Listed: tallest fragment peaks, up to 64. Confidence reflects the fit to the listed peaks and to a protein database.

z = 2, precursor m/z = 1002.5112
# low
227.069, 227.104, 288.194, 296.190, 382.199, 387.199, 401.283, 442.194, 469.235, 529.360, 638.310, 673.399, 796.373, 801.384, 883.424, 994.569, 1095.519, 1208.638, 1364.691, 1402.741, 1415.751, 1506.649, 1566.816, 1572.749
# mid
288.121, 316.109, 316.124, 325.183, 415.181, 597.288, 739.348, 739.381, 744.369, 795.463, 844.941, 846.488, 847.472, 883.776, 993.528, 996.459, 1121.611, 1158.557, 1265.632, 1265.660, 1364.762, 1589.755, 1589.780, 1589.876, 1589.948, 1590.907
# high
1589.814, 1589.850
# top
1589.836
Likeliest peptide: [+42.0106]-SDAVPQVGSQFGPYQLLR
Confidence: high
Matched intensity: 41%
Order taken from the database: S1-A3, P5-Q6, G12-Y14, L17-R18
Labelled peaks: 227.069 [b2-H2O]; 288.121 [a3]; 288.194 [y2]; 316.109 [b3]; 325.183 [int VPQ]; 401.283 [y3]; 415.181 [b4]; 469.235 [int PQVGS]; 529.360 [y4]; 597.288 [int PQVGSQ]; 739.348 [b7]; 796.373 [b8]; 844.941 [y15++]; 846.488 [y7]; 883.424 [b9]; 993.528 [y8]; 1121.611 [y9]; 1158.557 [b11]; 1208.638 [y10]; 1265.660 [y11]; 1364.762 [y12]; 1589.850 [y14]

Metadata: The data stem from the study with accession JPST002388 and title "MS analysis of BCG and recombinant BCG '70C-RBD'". Conditions of this sample: organism: Mycobacterium bovis BCG; medium: Sauton medium; extract: SDS-PAGE gel band, in-gel trypsin digest. Proteolysis: trypsin. The instrument was TripleTOF 5600.